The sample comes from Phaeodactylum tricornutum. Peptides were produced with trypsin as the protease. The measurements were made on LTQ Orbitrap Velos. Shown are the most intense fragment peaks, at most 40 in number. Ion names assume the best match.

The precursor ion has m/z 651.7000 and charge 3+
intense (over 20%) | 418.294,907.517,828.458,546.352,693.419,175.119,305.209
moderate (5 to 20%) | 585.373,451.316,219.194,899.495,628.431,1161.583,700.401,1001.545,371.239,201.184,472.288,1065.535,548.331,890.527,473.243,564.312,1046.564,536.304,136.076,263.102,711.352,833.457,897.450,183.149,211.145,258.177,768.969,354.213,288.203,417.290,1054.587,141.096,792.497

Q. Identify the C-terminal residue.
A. Arginine (R).

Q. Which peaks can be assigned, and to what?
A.
y1: 175.119
int(DF): 263.102
y3-NH3: 354.213
y3: 371.239
b1: 418.294
y4: 472.288
b2: 546.352
y5: 585.373
b3: 693.419
y6: 700.401
b4: 792.497
y8: 828.458
y9: 899.495
b5: 907.517
y10: 1046.564
b6: 1054.587
y11: 1161.583

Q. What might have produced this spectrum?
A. [+304.2054]-LQFVDFAGADLTPVR - 0.99

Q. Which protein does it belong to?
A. Kinesin motor domain-containing protein (PTTT1_LOCUS8974, A0A8J9X236), residues 69 to 83.